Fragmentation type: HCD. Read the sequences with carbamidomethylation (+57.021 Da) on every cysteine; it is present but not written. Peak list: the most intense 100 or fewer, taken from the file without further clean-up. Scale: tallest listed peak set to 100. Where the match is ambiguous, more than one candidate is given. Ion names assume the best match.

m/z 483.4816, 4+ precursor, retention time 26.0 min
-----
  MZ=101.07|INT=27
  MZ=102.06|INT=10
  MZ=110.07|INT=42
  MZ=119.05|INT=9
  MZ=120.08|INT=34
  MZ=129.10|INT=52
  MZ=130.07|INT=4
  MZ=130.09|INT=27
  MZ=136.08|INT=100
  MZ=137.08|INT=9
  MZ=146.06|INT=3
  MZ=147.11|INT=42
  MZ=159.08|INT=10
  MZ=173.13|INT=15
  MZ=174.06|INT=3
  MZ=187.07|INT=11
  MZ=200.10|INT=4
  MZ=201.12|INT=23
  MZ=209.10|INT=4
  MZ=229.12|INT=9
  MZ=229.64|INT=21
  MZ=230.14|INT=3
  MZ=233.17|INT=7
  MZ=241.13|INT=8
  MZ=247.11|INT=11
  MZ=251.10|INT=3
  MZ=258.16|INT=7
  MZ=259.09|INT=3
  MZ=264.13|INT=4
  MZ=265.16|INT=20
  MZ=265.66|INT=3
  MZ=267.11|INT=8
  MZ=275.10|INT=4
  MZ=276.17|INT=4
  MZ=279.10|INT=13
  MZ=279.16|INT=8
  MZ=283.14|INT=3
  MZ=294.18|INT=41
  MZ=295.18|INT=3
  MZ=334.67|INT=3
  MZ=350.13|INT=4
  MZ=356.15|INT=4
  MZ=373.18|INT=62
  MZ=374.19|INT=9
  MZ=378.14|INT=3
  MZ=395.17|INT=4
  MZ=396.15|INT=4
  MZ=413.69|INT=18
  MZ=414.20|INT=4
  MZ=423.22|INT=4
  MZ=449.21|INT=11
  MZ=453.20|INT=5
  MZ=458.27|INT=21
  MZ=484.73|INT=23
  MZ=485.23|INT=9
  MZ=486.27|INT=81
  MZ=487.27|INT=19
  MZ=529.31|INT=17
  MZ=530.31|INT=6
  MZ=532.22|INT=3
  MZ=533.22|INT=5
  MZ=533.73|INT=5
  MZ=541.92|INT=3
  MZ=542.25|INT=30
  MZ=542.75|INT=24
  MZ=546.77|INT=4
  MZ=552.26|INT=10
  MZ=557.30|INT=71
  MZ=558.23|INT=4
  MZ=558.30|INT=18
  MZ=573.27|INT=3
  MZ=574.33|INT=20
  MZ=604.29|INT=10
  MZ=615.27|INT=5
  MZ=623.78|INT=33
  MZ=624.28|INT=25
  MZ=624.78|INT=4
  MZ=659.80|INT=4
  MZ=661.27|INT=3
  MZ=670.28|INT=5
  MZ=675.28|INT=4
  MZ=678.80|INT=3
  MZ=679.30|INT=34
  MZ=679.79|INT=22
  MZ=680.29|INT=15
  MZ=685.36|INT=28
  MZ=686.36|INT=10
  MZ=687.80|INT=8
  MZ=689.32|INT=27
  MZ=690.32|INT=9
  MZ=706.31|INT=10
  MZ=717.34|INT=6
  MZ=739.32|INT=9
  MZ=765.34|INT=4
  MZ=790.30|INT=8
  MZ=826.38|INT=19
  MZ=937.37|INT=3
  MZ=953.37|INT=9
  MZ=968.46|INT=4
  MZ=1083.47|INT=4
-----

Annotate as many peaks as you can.
147.11 (y(1)+ +K), 294.18 (y(2)+ +F), 423.22 (y(3)+ +E), 552.26 (y(4)+ +E), 689.32 (y(5)+ +H), 826.38 (y(6)+ +H), 413.69 (y(6)++), 449.21 (y(7)++ +A), 968.46 (y(8)+ +A), 542.25 (y(9)++ +D), 623.78 (y(10)++ +Y), 687.80 (y(11)++ +Q), 258.16 (b(2)+ +TR), 373.18 (b(3)+ +D), 486.27 (b(4)+ +L), 557.30 (b(5)+ +A), 279.16 (b(5)++), 685.36 (b(6)+ +Q), 129.10 (y(1)-H2O+), 130.09 (y(1)-NH3+), 276.17 (y(2)-H2O+), 533.73 (y(9)-NH3++), 615.27 (y(10)-NH3++), 678.80 (y(11)-H2O++), 679.30 (y(11)-NH3++), 241.13 (b(2)-NH3+), 356.15 (b(3)-NH3+), 334.67 (b(6)-NH3++), 458.27 (a(4)+), 529.31 (a(5)+), 159.08 (int(DA-CO)), 187.07 (int(DA)), 200.10 (int(AQ)), 201.12 (int(DL-CO)), 209.10 (int(AH)), 229.12 (int(DL)), 251.10 (int(YD-CO)), 259.09 (int(EE)), 267.11 (int(HE)), 279.10 (int(YD)), 350.13 (int(YDA)), 378.14 (int(HEE-H2O)), 395.17 (int(DAAH)), 396.15 (int(HEE)), 101.07 (imm. Q), 102.06 (imm. E), 110.07 (imm. H), 120.08 (imm. F), 136.08 (imm. Y), 137.08 (imm. Y 13C), 295.18 (y(2)+ 13C), 374.19 (b(3)+ 13C), 414.20 (y(6)++ 13C), 487.27 (b(4)+ 13C), 530.31 (a(5)+ 13C), 542.75 (y(9)++ 13C), 558.30 (b(5)+ 13C), 624.28 (y(10)++ 13C), 624.78 (y(10)++ 13C2), 679.79 (y(11)-NH3++ 13C), 680.29 (y(11)-NH3++ 13C2), 686.36 (b(6)+ 13C), 690.32 (y(5)+ 13C)

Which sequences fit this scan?
1. TRDLAQYDAAHHEEFK (confidence 0.99)